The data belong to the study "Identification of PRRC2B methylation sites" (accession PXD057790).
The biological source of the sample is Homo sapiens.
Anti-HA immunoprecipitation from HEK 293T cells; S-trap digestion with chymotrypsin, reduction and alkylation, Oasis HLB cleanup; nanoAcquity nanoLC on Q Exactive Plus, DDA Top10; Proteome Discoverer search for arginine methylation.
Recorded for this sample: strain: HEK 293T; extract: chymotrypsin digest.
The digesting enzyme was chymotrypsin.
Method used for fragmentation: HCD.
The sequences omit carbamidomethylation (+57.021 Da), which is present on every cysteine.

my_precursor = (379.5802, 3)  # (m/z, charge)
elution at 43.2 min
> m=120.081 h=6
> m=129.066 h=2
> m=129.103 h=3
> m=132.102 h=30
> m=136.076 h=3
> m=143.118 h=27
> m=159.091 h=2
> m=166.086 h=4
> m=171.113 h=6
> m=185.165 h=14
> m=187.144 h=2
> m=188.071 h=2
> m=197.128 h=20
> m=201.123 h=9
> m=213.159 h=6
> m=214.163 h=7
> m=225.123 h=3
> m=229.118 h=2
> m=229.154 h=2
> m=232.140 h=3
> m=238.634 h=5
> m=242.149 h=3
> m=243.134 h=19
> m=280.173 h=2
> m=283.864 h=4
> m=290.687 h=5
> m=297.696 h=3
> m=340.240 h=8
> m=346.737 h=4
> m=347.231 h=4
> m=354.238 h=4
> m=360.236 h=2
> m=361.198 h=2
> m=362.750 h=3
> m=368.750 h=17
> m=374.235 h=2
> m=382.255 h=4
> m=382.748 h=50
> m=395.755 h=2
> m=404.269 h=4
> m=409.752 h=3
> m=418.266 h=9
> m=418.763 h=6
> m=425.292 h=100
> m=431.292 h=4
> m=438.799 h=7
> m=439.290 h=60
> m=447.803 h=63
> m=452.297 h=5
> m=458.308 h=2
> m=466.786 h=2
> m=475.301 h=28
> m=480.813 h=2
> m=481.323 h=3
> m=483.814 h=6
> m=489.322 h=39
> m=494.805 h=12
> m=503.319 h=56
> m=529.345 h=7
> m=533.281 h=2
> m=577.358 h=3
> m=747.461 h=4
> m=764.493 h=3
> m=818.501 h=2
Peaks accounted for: 132.102 y(1) +L, 483.814 y(8) 2+, 171.113 b(2) +GL, 290.687 b(5) 2+ +PRR, 347.231 b(6) 2+ +L, 764.493 b(7) +A, 382.748 b(7) 2+, 439.290 b(8) 2+ +I, 503.319 b(9) 2+ +Q, 242.149 y(2)-H2O, 243.134 y(2)-NH3, 475.301 y(8)-NH3 2+, 747.461 b(7)-NH3, 374.235 b(7)-NH3 2+, 494.805 b(9)-NH3 2+, 143.118 a(2)
Best candidate: GLPRRLAIQL - 0.99
Mods: none | Formula: C51H93N17O12 | Calculated monoisotopic mass: 1135.7190 Da | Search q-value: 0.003 | Organism: Homo sapiens